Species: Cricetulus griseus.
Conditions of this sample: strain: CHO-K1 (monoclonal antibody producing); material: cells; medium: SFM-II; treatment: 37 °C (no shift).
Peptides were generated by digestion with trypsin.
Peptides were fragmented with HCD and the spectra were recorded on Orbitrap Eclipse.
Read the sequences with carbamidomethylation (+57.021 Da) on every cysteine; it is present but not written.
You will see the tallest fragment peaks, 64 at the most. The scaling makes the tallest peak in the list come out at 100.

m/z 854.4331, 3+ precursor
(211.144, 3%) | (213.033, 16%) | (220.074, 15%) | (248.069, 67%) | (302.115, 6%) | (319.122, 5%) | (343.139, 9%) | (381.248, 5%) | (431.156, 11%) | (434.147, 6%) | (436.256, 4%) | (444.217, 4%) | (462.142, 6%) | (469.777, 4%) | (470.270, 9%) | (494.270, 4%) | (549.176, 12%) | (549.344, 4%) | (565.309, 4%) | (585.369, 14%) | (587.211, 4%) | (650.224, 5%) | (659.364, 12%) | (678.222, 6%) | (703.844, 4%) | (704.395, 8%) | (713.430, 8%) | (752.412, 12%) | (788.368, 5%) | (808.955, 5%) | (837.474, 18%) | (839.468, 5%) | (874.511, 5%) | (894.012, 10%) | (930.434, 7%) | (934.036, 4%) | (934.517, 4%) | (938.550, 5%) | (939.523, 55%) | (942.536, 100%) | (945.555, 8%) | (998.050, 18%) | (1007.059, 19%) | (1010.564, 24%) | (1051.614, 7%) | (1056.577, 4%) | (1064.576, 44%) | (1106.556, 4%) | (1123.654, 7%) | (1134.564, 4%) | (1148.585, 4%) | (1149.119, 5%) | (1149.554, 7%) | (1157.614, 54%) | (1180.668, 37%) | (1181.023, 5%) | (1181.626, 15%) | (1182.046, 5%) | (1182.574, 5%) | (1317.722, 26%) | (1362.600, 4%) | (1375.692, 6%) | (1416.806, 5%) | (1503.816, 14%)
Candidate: SCWDEPLGISVHGLAPEQPVTLR, probability 0.99
Modified residues: only the fixed ones
Theoretical neutral mass: 2560.2744 Da
Intensity explained: 79%
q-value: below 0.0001
Precursor neutral mass: 2560.277 Da
Ion assignments:
211.144 → internal PL
220.074 → a2
248.069 → b2
302.115 → internal WD
381.248 → internal PLGI
431.156 → internal WDE
434.147 → b3
462.142 → internal CWD
470.270 → y8++
549.176 → b4
585.369 → y5
650.224 → a5
659.364 → y12++
678.222 → b5
713.430 → y6
752.412 → y14++
808.955 → y15++
837.474 → y16++
894.012 → y17++
934.036 → y18-NH3++
939.523 → y8
942.536 → y18++
998.050 → y19-H2O++
1007.059 → y19++
1010.564 → y9
1064.576 → y20++
1123.654 → y10
1148.585 → y21-H2O++
1149.119 → y21-NH3++
1157.614 → y21++
1180.668 → y11
1317.722 → y12
1416.806 → y13
1503.816 → y14